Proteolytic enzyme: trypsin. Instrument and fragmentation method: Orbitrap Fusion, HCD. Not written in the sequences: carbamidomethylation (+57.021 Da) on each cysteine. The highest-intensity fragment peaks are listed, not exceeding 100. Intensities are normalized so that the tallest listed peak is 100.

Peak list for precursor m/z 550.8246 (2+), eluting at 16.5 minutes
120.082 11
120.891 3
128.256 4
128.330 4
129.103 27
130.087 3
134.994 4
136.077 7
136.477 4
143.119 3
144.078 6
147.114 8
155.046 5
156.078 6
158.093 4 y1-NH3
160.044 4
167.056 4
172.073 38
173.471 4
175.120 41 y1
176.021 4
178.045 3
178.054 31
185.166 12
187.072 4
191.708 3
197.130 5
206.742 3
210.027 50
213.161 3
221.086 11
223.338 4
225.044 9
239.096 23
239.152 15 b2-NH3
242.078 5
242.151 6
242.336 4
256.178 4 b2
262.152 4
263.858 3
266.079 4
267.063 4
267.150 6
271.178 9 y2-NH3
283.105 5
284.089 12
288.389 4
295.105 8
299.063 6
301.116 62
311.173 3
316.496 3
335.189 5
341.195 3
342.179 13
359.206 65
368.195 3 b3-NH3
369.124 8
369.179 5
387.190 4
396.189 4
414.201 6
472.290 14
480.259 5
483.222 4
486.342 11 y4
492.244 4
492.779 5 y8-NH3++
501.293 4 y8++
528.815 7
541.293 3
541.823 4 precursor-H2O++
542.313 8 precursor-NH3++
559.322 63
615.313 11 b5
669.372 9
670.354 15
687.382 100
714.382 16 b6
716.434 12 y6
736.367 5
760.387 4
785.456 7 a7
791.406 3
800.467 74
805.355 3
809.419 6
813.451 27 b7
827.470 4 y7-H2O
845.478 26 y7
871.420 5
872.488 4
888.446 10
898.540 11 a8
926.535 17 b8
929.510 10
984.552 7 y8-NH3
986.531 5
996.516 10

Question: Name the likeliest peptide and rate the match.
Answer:
1. VRETEVVIR (prob. 99%)

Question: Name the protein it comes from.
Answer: Sec translocon accessory complex subunit YajC (KsCSTR_05340, Q1Q040, Kuenenia stuttgartiensis), residues 70 to 78.

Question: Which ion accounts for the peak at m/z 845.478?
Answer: The ion at m/z 845.478 is y7, corresponding to the last 7 residues (ETEVVIR), charge 1+.